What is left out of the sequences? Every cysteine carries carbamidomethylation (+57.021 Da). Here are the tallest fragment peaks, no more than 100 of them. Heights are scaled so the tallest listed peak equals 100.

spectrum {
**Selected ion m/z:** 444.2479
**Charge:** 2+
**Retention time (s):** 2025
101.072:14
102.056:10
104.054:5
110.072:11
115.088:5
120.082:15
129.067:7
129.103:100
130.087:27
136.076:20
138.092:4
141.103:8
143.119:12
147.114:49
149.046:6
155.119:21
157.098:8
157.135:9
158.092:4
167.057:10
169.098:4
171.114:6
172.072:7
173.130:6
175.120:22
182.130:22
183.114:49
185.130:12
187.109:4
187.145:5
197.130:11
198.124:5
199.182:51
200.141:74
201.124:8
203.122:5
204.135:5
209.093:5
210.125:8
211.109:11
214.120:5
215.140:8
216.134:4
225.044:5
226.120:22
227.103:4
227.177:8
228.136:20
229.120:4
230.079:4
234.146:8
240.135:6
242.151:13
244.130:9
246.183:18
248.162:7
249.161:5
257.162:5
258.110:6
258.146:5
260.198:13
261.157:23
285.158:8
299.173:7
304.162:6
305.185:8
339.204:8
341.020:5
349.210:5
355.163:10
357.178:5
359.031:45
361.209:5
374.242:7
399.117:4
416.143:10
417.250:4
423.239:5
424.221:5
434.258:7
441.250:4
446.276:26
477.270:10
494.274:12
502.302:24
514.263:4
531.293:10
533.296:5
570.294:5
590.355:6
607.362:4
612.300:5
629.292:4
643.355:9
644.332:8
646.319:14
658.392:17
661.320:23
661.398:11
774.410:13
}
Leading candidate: LLGNEDVK (firm)
Mods: none; Theoretical neutral mass: 886.4760 Da; Explained intensity: 25%; Cleavages seen: 5 of 7; Order taken from the database: G3-E5
Fragment annotation: y1 (147.114); y2 (246.183); y3 (361.209); y6 (661.320); y7 (774.410); b2 (227.177); y1-H2O (129.103); y1-NH3 (130.087); a2 (199.182); imm(E) (102.056)
Likely also present: QVGVGALNK, charge 2, m/z 443.26; its peaks: b2 (228.136); y2 (261.157); b3 (285.158); y3 (374.242); b5 (441.250); y5 (502.302); y7 (658.392)

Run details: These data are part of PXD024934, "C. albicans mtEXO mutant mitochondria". Sample species: Candida albicans. Sample details: material: isolated mitochondria; extract: FASP trypsin digest. Enzyme: trypsin. MS2 spectra: HCD, acquired on LTQ Orbitrap Elite.